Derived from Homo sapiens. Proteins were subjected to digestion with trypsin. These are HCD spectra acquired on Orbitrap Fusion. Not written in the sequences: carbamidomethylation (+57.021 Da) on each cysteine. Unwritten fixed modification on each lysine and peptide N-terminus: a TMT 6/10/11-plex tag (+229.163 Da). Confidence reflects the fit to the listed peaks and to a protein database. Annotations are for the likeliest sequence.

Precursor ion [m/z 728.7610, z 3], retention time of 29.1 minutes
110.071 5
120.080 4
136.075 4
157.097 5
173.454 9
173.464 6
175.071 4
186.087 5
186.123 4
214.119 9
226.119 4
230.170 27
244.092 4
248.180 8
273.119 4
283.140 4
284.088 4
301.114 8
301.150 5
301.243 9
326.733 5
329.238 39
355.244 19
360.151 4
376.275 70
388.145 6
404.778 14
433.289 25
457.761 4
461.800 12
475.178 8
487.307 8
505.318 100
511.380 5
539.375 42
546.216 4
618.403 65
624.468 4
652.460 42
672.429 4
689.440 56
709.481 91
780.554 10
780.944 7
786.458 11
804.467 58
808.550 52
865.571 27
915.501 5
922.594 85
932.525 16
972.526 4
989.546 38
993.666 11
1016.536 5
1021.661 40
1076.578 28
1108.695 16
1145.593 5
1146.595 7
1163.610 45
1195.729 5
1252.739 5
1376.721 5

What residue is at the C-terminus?
Residue: lysine (K).

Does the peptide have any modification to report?
No, there is none to report.

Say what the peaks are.
376.275,y1 +K
505.318,y2 +E
618.403,y3 +L
689.440,y4 +A
804.467,y5 +D
932.525,y6 +Q
989.546,y7 +G
1076.578,y8 +S
1163.610,y9 +S
1376.721,y12 +GGV
329.238,b1 +V
539.375,b3 +PI
652.460,b4 +I
709.481,b5 +G
808.550,b6 +V
865.571,b7 +G
922.594,b8 +G
1021.661,b9 +V
1108.695,b10 +S
1195.729,b11 +S
1252.739,b12 +G
487.307,y2-H2O
786.458,y5-H2O
915.501,y6-NH3
457.761,y6-H2O++
972.526,y7-NH3
1145.593,y9-H2O
1146.595,y9-NH3
301.243,a1
511.380,a3
624.468,a4
780.554,a6
993.666,a9
157.097,GV internal
175.071,SS internal
186.087,GQ internal
214.119,GVG internal
244.092,QD internal
273.119,SGQ internal
301.114,GQD internal
301.150,GGVS internal
360.151,SSGQ internal
388.145,SGQD internal
230.170,whole tag

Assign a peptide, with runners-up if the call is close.
  VPIIGVGGVSSGQDALEK, 0.99

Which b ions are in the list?
b1, b3, b4, b5, b6, b7, b8, b9, b10, b11 and b12.